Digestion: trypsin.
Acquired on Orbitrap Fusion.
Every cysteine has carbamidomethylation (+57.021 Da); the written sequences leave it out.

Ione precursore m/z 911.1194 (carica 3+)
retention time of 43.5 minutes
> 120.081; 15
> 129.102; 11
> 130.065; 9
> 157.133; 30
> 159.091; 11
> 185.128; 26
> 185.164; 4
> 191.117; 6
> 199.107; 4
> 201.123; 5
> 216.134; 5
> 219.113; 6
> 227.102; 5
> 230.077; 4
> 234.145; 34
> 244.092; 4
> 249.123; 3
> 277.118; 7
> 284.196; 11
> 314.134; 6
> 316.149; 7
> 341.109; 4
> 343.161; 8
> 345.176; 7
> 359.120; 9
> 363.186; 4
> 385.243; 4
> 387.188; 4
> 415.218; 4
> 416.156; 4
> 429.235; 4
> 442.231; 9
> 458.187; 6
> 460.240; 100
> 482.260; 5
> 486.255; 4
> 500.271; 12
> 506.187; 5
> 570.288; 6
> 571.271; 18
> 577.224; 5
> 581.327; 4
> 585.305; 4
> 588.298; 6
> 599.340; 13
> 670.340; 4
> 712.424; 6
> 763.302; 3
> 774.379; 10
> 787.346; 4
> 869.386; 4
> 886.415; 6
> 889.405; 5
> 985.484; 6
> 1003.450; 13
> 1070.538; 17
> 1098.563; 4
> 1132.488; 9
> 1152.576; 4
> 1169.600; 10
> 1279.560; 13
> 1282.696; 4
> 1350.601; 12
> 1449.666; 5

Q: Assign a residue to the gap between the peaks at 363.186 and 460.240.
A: That is a gap of 97.054, so it matches proline (P) (residue mass 97.053).

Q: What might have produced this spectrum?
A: AIVTDVLDNEVLVAFENDWQPESK (confident, 99%)

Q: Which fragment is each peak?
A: 120.081 [imm. F], 129.102 [y(1)-H2O], 157.133 [a(2)], 159.091 [imm. W], 185.128 [b(2)], 191.117 [int AF-CO], 199.107 [int PE-CO], 201.123 [int VT], 216.134 [y(2)-H2O], 219.113 [int AF], 227.102 [int PE], 230.077 [int DN], 234.145 [y(2)], 244.092 [int NE], 249.123 [int FE-CO], 277.118 [int FE], 284.196 [b(3)], 314.134 [int PES], 316.149 [int VTD], 341.109 [int DNE-H2O], 343.161 [int LDN], 345.176 [y(3)-H2O], 359.120 [int DNE], 363.186 [y(3)], 385.243 [b(4)], 415.218 [int VTDV], 416.156 [int NDW], 429.235 [int IVTD], 442.231 [y(4)-H2O], 458.187 [int DNEV], 460.240 [y(4)], 482.260 [b(5)-H2O], 500.271 [b(5)], 506.187 [int FEND], 570.288 [y(5)-H2O], 571.271 [y(5)-NH3], 581.327 [b(6)-H2O], 588.298 [y(5)], 599.340 [b(6)], 712.424 [b(7)], 774.379 [y(6)], 889.405 [y(7)], 1003.450 [y(8)], 1070.538 [b(10)], 1132.488 [y(9)], 1152.576 [b(11)-NH3], 1169.600 [b(11)], 1279.560 [y(10)], 1282.696 [b(12)], 1350.601 [y(11)], 1449.666 [y(12)]

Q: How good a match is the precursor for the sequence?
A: Taking 911.1202 as the calculated m/z, the error equals -0.9 ppm.

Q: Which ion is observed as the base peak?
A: For m/z 460.240, the assignment is y(4): the last 4 residues (PESK), charge 1+.

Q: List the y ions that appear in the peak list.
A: y2, y3, y4, y5, y6, y7, y8, y9, y10, y11 and y12.